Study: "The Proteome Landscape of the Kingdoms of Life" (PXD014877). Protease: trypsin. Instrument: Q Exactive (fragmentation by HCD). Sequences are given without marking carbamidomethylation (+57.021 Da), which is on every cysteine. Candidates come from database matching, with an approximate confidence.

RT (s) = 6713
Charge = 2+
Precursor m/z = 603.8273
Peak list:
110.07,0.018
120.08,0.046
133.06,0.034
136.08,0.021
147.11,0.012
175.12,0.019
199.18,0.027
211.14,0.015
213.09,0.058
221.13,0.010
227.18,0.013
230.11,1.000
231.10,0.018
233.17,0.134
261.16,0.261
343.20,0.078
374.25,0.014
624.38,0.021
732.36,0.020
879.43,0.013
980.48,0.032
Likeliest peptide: LLTFNNDTLR (prob. 90%)
Mods: none; Mass error: -0.3 ppm; Matched intensity: 9%; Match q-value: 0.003; Measured neutral mass: 1205.640 Da; Specificity: one end was not made by the enzyme; Stretches of unproven order: N5-L9
Peak assignments:
y1 +R	175.12
y6	732.36
y7 +F	879.43
y8 +T	980.48
b2 +LL	227.18
a2	199.18
immonium F	120.08